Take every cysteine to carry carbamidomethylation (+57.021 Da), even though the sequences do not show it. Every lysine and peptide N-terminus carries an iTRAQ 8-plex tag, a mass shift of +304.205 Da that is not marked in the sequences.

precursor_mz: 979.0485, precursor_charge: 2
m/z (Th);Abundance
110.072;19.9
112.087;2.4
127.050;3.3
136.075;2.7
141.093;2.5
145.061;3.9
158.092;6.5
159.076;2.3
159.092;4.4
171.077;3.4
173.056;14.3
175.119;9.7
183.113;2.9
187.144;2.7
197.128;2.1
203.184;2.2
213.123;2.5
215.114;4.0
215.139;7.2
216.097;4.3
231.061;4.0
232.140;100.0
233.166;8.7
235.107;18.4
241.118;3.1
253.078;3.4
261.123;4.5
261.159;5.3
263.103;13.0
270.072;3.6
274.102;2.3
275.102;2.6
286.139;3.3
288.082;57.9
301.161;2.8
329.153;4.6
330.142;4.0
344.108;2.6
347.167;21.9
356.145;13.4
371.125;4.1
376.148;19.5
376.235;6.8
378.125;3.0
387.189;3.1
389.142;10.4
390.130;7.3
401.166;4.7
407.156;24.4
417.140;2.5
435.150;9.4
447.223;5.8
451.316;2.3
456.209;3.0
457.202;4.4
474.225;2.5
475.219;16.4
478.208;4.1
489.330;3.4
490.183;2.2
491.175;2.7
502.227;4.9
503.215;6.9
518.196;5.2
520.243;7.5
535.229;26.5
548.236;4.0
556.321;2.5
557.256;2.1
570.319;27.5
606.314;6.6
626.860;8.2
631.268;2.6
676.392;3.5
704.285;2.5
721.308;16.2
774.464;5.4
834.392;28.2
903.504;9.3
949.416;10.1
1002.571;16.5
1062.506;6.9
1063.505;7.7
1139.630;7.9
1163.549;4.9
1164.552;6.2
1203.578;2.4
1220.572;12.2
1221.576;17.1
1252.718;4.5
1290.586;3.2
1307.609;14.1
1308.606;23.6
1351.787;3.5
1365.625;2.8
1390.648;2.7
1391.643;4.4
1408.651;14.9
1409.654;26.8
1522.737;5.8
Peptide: ALGLDEVHLVPYDVL 55%
Assignments: 110.072 (Imm-H) | 136.075 (Imm-Y) | 489.330 (b2) | 570.319 (b8²⁺) | 606.314 (y5) | 626.860 (b9²⁺) | 676.392 (b10²⁺) | 774.464 (b5) | 903.504 (b6) | 1002.571 (b7) | 1139.630 (b8) | 1252.718 (b9) | 1351.787 (b10)

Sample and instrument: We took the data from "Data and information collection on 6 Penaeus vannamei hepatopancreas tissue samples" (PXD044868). The sample derives from Penaeus vannamei. Sample details: material: hepatopancreas; treatment: white spot syndrome virus infection; time: 12 h post infection. The proteins underwent trypsin digestion. MS used: Q Exactive HF.